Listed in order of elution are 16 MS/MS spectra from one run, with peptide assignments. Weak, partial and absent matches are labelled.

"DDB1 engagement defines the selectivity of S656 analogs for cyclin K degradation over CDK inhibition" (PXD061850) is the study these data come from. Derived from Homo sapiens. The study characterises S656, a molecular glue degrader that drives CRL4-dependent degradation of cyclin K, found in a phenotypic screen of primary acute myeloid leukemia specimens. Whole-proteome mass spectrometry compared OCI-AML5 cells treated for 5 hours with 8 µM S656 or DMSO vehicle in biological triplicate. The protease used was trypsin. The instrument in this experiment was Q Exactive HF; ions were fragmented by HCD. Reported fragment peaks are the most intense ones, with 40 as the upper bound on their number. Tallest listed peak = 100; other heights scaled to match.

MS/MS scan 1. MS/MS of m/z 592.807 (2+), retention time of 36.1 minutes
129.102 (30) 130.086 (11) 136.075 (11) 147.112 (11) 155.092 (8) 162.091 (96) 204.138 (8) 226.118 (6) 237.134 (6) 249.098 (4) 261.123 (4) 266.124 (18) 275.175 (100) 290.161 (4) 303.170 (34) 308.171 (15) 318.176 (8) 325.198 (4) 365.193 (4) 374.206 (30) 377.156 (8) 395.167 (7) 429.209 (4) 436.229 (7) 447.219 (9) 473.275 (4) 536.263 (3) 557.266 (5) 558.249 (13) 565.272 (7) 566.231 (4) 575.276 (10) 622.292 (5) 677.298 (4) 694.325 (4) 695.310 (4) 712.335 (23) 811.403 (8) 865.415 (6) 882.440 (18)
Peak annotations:
- y1+ +K, 147.112
- y3+ +GN, 318.176
- y4+ +E, 447.219
- y5+ +Q, 575.276
- y6+ +H, 712.335
- y7+ +V, 811.403
- y8+ +A, 882.440
- b2+ +(+26)-LY, 303.170
- b3+ +A, 374.206
- b4+ +V, 473.275
- y1-H2O+, 129.102
- y1-NH3+, 130.086
- y4-H2O+, 429.209
- y5-H2O+, 557.266
- y5-NH3+, 558.249
- y6-H2O+, 694.325
- y6-NH3+, 695.310
- y8-NH3+, 865.415
- a2+, 275.175
- int(VH), 237.134
- int(HQ), 266.124
- int(AVH), 308.171
- int(VHQ), 365.193
- int(HQE-H2O), 377.156
- int(HQE), 395.167
- int(AVHQ), 436.229
- imm. Y, 136.075
Peptide call: (+26)-LYAVHQEGNK
Reliability: 0.80
Competing matches: none found

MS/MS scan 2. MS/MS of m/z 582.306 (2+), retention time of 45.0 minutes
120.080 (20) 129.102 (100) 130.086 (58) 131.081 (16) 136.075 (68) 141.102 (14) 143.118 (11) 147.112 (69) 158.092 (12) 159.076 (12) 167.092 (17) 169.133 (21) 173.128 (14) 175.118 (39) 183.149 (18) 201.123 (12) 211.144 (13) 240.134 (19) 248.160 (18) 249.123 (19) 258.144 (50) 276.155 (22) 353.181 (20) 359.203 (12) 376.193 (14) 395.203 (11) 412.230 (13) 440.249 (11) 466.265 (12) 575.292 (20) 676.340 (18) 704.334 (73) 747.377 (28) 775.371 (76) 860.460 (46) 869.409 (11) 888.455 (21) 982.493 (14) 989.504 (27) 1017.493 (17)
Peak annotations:
- y1+ +K, 147.112
- y2+ +E, 276.155
- b4+, 412.230
- b5+ +Y, 575.292
- b6+ +E, 704.334
- b7+ +A, 775.371
- b8+ +L, 888.455
- b9+ +E, 1017.493
- y1-H2O+, 129.102
- y1-NH3+, 130.086
- y2-H2O+, 258.144
- b4-NH3+, 395.203
- a6+, 676.340
- a7+, 747.377
- a8+, 860.460
- a9+, 989.504
- int(AS-CO), 131.081
- int(AS), 159.076
- imm. Y, 136.075
Peptide call: (+26)-RASAYEALEK
Reliability: 0.65
Competing matches: none found

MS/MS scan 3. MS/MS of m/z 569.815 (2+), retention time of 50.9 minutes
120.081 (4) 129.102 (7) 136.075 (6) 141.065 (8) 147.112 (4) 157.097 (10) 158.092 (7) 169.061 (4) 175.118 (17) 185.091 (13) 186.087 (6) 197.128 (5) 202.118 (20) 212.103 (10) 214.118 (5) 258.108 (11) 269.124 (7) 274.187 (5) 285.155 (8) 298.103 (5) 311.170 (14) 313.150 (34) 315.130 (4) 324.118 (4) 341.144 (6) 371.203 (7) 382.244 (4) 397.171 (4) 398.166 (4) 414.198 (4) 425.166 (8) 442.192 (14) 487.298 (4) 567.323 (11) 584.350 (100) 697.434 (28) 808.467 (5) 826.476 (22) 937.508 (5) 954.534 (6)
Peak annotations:
- y1+ +R, 175.118
- y2+ +V, 274.187
- y4+ +VN, 487.298
- y5+ +P, 584.350
- y6+ +I, 697.434
- y7+ +E, 826.476
- y8+ +Q, 954.534
- b2+ +(+26)-TG, 185.091
- b3+ +Q, 313.150
- b4+ +E, 442.192
- y1-NH3+, 158.092
- y3-NH3+, 371.203
- y5-NH3+, 567.323
- y7-H2O+, 808.467
- y8-NH3+, 937.508
- b4-NH3+, 425.166
- a2+, 157.097
- a3+, 285.155
- a4+, 414.198
- int(GQ), 186.087
- int(PV), 197.128
- int(VN), 214.118
- int(QE), 258.108
- int(PVN), 311.170
- int(GQE), 315.130
Peptide call: (+26)-TGQEIPVNVR
Reliability: 0.85
Competing matches: none found
Modified residues: an acetaldehyde adduct on the N-terminus; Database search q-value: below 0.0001

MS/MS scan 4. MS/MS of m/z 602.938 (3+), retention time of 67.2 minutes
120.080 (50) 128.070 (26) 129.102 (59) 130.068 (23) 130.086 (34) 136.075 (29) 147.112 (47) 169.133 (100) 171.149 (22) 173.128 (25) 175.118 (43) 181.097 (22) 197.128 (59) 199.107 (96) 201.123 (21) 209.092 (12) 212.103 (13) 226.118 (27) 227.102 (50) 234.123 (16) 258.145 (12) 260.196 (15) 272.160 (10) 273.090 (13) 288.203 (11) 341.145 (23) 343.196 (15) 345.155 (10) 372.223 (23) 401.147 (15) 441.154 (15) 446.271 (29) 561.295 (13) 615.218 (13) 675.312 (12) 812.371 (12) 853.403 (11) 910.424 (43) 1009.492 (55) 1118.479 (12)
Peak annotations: nothing assigned
Peptide call: not identified

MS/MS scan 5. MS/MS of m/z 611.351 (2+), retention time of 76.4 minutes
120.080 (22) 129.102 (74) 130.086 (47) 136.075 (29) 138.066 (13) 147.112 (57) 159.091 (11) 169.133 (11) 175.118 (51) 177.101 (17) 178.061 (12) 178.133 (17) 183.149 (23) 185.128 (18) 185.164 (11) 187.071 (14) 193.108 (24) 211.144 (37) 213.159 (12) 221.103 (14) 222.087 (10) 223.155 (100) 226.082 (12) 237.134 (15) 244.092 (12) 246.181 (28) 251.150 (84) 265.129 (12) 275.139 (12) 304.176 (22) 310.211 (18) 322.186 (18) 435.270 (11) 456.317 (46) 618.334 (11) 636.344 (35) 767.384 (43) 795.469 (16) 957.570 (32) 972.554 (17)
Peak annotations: nothing assigned
Peptide call: no peptide assigned

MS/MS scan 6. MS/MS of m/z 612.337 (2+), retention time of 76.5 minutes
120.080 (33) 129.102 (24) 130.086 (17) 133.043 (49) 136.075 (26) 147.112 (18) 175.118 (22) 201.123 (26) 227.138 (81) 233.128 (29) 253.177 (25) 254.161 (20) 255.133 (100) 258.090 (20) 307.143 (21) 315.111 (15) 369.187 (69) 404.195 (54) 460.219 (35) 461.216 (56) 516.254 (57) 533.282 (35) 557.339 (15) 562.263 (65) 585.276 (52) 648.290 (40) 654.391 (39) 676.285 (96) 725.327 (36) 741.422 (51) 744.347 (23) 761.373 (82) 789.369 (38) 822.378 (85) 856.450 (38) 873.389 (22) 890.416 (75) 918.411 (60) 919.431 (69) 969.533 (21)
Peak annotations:
- y1+ +R, 175.118
- y5+, 557.339
- y6+ +P, 654.391
- y7+ +S, 741.422
- y8+ +D, 856.450
- y9+ +I, 969.533
- b2+ +(+26)-LD, 255.133
- a2+, 227.138
Peptide call: (+26)-LDIDSPPITAR
Reliability: 0.85
Competing matches: none found
Modified residues: an acetaldehyde adduct on the N-terminus; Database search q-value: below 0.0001

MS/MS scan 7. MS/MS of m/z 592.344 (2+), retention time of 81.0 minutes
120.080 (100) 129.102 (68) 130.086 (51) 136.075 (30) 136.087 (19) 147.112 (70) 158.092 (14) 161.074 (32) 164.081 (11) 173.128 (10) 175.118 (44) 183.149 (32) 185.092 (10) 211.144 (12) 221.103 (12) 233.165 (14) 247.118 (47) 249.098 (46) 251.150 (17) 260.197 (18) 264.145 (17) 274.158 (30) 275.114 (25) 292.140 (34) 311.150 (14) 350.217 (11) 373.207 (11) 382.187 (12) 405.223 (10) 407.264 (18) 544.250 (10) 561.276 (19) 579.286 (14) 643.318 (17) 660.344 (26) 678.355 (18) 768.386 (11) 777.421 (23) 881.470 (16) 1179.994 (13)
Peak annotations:
- y1+ +K, 147.112
- y2+ +I, 260.197
- y3+ +F, 407.264
- b2+ +(+26)-QH, 292.140
- b3+ +L, 405.223
- b5+ +SS, 579.286
- b6+ +V, 678.355
- b7+ +V, 777.421
- y1-H2O+, 129.102
- y1-NH3+, 130.086
- b2-NH3+, 275.114
- b5-H2O+, 561.276
- b6-H2O+, 660.344
- a2+, 264.145
- int(HL), 251.150
- int(SSVV), 373.207
- imm. F, 120.080
Peptide call: (+26)-QHLSSVVFIK
Reliability: 0.90
Competing matches: none found
Modified residues: an acetaldehyde adduct on the N-terminus; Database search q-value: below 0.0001

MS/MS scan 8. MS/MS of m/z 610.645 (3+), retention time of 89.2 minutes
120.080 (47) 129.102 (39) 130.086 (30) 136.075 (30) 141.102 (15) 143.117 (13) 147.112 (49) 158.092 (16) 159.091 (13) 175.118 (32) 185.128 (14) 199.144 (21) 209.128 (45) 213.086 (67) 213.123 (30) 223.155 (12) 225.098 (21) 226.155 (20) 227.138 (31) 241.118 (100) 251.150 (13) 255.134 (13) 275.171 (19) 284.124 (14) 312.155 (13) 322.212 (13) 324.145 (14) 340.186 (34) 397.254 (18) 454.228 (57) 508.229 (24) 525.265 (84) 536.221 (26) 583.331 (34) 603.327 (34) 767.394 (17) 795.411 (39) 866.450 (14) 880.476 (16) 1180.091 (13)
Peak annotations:
- y1+ +K, 147.112
- y3+ +HL, 397.254
- y4+ +W, 583.331
- y6+ +PD, 795.411
- y7+ +A, 866.450
- b2+ +(+26)-VD, 241.118
- b3+ +V, 340.186
- b4+ +N, 454.228
- b5+ +A, 525.265
- y1-H2O+, 129.102
- y1-NH3+, 130.086
- a2+, 213.123
- int(PD), 213.086
- int(HL-CO), 223.155
- int(HL), 251.150
- int(APD), 284.124
- int(PDV), 312.155
- int(WH), 324.145
- int(PDWH), 536.221
- imm. W, 159.091
Peptide call: (+26)-VDVNAPDVQAPDWHLK
Reliability: 0.90
Competing matches: none found
Modified residues: an acetaldehyde adduct on the N-terminus; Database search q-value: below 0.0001

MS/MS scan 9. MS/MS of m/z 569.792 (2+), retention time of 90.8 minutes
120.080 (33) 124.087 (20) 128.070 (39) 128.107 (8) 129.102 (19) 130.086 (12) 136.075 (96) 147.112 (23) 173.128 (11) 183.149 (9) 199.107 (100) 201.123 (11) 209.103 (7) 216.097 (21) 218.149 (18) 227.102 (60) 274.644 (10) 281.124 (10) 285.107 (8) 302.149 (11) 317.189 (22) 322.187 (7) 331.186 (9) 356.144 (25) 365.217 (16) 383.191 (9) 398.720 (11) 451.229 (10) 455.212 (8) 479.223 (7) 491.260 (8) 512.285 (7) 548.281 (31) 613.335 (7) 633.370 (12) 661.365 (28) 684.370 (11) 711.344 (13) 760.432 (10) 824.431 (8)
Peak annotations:
- y1+ +K, 147.112
- y2+ +A, 218.149
- y3+ +F, 365.217
- y4+ +F, 512.285
- y5+ +T, 613.335
- y6+ +A, 684.370
- b2+ +(+26)-AE, 227.102
- b3+ +E, 356.144
- b4+ +V, 455.212
- y1-H2O+, 129.102
- y1-NH3+, 130.086
- y2-NH3+, 201.123
- a2+, 199.107
- imm. F, 120.080
Peptide call: (+26)-AEEVATFFAK
Reliability: 0.85
Competing matches: none found
Modified residues: an acetaldehyde adduct on the N-terminus; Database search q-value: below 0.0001

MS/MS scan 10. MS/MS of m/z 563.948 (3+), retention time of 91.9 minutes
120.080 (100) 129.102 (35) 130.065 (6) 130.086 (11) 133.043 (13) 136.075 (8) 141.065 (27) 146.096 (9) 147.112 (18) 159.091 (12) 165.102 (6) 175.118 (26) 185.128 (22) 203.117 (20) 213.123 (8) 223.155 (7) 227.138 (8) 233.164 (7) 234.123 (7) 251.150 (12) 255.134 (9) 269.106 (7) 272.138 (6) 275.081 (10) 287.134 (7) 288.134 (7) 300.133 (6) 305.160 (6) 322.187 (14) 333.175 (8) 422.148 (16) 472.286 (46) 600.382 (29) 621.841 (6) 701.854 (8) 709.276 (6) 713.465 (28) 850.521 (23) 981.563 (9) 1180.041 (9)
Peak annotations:
- y1+ +R, 175.118
- y4+ +PIS, 472.286
- y5+ +K, 600.382
- y6+ +L, 713.465
- y7+ +H, 850.521
- y8+ +M, 981.563
- y10++ +NF, 621.841
- y11++ +C(cam), 701.854
- b2+ +(+26)-GG, 141.065
- b3+ +F, 288.134
- b6+ +C(cam)NF, 709.276
- int(HL-CO), 223.155
- int(HL), 251.150
- int(MH), 269.106
- int(C(cam)N), 275.081
- int(FC(cam)N), 422.148
- imm. F, 120.080
- imm. C(cam), 133.043
Peptide call: (+26)-GGFC(cam)NFMHLKPISR
Reliability: 0.85
Competing matches: none found
Modified residues: an acetaldehyde adduct on the N-terminus and carbamidomethylation on C4; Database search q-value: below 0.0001

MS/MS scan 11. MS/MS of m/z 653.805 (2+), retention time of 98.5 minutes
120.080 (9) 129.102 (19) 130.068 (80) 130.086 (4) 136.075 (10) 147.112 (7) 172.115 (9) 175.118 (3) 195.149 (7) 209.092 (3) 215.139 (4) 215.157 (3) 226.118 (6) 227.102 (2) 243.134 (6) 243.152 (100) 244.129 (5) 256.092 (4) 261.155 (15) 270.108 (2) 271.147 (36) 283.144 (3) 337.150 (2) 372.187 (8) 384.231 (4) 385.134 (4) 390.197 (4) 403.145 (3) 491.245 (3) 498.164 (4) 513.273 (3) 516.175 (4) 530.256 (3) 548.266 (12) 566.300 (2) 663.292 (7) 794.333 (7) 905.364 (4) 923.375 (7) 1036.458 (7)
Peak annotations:
- y1+ +K, 147.112
- y2+ +N, 261.155
- y3+ +E, 390.197
- y4+ +T, 491.245
- y5+ +G, 548.266
- y6+ +D, 663.292
- y7+ +M, 794.333
- y8+ +E, 923.375
- y9+ +I, 1036.458
- b2+ +(+26)-LM, 271.147
- b3+ +I, 384.231
- b4+ +E, 513.273
- y1-H2O+, 129.102
- y1-NH3+, 130.086
- y2-NH3+, 244.129
- y3-H2O+, 372.187
- y5-H2O+, 530.256
- y8-H2O+, 905.364
- a2+, 243.152
- int(IE-CO), 215.139
- int(IE), 243.134
- int(DGTE), 403.145
Peptide call: (+26)-LMIEMDGTENK
Reliability: 0.85
Competing matches: none found
Modified residues: an acetaldehyde adduct on the N-terminus; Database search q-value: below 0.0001

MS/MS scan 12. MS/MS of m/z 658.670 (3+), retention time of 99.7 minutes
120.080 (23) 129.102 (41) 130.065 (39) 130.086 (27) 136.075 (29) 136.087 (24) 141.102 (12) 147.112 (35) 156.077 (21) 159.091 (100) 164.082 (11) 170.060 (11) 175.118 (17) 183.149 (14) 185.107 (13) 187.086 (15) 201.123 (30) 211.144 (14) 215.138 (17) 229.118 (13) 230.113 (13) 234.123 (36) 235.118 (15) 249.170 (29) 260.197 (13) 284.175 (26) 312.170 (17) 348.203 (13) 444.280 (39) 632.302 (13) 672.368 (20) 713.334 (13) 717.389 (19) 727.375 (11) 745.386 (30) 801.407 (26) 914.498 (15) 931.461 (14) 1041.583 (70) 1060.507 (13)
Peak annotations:
- y1+ +K, 147.112
- y4+ +PTV, 444.280
- y6+ +NN, 672.368
- y7+ +E, 801.407
- y8+ +I, 914.498
- b6+, 632.302
- b7+ +L, 745.386
- b8+ +W, 931.461
- b9+ +E, 1060.507
- y1-H2O+, 129.102
- y1-NH3+, 130.086
- b7-H2O+, 727.375
- a7+, 717.389
- imm. F, 120.080
- imm. W, 159.091
Peptide call: (+26)-KGFSEGLWEIENNPTVK
Reliability: 0.30
Competing matches: none found

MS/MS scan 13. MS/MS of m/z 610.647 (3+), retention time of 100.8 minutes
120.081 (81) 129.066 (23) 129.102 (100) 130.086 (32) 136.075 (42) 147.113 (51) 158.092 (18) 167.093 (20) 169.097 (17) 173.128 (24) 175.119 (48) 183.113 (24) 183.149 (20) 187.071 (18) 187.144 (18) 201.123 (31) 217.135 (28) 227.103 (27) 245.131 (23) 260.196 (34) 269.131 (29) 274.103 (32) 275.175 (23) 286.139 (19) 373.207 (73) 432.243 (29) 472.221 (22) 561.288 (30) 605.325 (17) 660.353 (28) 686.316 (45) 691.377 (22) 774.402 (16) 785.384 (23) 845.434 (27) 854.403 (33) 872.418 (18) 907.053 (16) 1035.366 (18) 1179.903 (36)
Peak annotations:
- y1+ +K, 147.113
- y2+ +L, 260.196
- y4+ +GD, 432.243
- y5+ +E, 561.288
- y6+ +V, 660.353
- y7+ +N, 774.402
- y8+ +A, 845.434
- b4+, 472.221
- b6+ +VD, 686.316
- b7+ +V, 785.384
- b8+ +S, 872.418
- y1-H2O+, 129.102
- y1-NH3+, 130.086
- b2-NH3+, 269.131
- b8-H2O+, 854.403
- int(GEV), 286.139
Peptide call: (+26)-MKGEVDVSLANVEGDLK
Reliability: 0.85
Competing matches: none found
Modified residues: an acetaldehyde adduct on the N-terminus; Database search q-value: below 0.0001

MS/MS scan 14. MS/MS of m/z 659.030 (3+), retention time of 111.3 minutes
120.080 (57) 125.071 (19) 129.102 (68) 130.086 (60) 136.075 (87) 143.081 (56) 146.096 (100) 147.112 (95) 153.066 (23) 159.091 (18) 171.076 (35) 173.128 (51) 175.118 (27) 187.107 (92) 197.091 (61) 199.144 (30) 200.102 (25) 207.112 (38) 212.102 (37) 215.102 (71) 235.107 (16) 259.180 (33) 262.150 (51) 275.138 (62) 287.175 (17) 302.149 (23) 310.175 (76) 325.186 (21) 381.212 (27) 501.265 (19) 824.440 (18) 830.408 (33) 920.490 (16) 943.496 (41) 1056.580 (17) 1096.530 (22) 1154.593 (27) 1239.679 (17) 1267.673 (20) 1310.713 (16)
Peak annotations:
- y1+ +K, 147.112
- y2+ +Y, 310.175
- y3+ +A, 381.212
- y14++, 824.440
- b2+ +(+26)-TS, 215.102
- y1-H2O+, 129.102
- y1-NH3+, 130.086
- b2-H2O+, 197.091
- a2+, 187.107
- int(LPN), 325.186
- imm. F, 120.080
- imm. Y, 136.075
Peptide call: (+26)-TSLSFLNRPDLPNLAYK
Reliability: 0.40
Competing matches: none found

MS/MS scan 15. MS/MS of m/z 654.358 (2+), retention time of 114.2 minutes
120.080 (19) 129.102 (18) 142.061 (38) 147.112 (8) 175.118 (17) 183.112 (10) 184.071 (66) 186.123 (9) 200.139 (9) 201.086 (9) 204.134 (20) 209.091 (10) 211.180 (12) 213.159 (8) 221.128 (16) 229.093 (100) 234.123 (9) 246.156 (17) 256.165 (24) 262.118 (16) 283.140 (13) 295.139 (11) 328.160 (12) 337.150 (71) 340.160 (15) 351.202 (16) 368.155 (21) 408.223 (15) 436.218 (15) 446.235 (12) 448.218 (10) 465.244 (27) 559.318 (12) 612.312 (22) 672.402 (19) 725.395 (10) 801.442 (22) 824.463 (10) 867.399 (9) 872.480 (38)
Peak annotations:
- y1+ +K, 147.112
- y2+ +G, 204.134
- y3+ +F, 351.202
- y4+ +N, 465.244
- y5+ +F, 612.312
- y6+ +L, 725.395
- y7+ +V, 824.463
- b2+ +(cam)-GN, 229.093
- b3+ +V, 328.160
- y1-H2O+, 129.102
- y2-H2O+, 186.123
- y4-NH3+, 448.218
- b4-NH3+, 368.155
- int(VGV), 256.165
- imm. F, 120.080
Peptide call: (cam)-GNVGVVLFNFGK
Reliability: 0.70
Competing matches: none found

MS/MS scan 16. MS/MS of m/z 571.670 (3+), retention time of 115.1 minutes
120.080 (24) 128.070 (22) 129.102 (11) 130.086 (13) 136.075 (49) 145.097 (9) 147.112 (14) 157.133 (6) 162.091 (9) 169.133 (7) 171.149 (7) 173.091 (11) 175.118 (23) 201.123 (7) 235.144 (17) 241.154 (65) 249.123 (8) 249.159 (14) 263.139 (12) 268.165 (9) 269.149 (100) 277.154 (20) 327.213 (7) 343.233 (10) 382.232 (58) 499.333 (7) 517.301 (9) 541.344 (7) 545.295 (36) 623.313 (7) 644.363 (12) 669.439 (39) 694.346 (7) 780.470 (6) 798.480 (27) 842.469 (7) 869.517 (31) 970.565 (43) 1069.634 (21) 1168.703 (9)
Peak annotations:
- y1+ +K, 147.112
- y3+ +PV, 343.233
- y4+ +R, 499.333
- y6+ +GL, 669.439
- y7+ +E, 798.480
- y8+ +A, 869.517
- y9+ +T, 970.565
- y10+ +V, 1069.634
- y11+ +V, 1168.703
- b2+ +(+26)-LE, 269.149
- b3+ +I, 382.232
- b4+ +Y, 545.295
- b5+ +V, 644.363
- y1-H2O+, 129.102
- y1-NH3+, 130.086
- y7-H2O+, 780.470
- a2+, 241.154
- a4+, 517.301
- int(TA-CO), 145.097
- int(TA), 173.091
- int(VT), 201.123
- int(YV-CO), 235.144
- int(IY-CO), 249.159
- int(YV), 263.139
- int(IY), 277.154
- int(GLR), 327.213
- imm. Y, 136.075
Peptide call: (+26)-LEIYVVTAEGLRPVK
Reliability: 0.90
Competing matches: none found
Modified residues: an acetaldehyde adduct on the N-terminus; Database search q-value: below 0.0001